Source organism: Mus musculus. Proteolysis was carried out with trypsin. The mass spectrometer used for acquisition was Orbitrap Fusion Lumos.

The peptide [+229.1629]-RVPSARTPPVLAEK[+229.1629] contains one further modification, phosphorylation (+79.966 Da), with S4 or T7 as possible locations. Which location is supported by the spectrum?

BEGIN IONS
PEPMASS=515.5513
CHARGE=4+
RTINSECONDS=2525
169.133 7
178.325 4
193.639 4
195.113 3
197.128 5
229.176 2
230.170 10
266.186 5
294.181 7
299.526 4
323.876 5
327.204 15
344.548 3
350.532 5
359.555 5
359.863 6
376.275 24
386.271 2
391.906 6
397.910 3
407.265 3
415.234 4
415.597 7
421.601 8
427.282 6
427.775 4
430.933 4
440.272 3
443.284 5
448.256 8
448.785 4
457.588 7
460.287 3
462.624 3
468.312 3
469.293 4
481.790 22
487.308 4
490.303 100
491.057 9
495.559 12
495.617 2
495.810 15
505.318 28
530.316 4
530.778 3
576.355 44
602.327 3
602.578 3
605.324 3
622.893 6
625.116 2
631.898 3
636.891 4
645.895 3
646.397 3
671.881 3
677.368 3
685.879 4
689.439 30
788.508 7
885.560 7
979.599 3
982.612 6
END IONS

The peptide is [+229.1629]-RVPSART[+79.9663]PPVLAEK[+229.1629]; the site is T7. The evidence from b6+++ at 299.526 and b6++ at 448.785 fits T7 and not S4.

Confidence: 95%
Ion assignments:
376.275: y1+ +K[+229.1629]
505.318: y2+ +E
576.355: y3+ +A
689.439: y4+ +L
788.508: y5+ +V
885.560: y6+ +P
443.284: y6++
982.612: y7+ +P
386.271: b1+ +[+229.1629]-R
193.639: b1++
448.785: b6++
299.526: b6+++
359.863: b7+++ +T[+79.9663]
685.879: b10++ +PPV
457.588: b10+++
487.308: y2-H2O+
468.312: b2-NH3+
440.272: b6-NH3++
979.599: b7-H3PO4+
490.303: b7-H3PO4++
530.778: b7-NH3++
636.891: b10-H3PO4++
677.368: b10-NH3++
491.057: precursor-H3PO4++++
169.133: int. VP-CO
195.113: int. PP
197.128: int. VP
294.181: int. PPV
407.265: int. PPVL
230.170: intact tag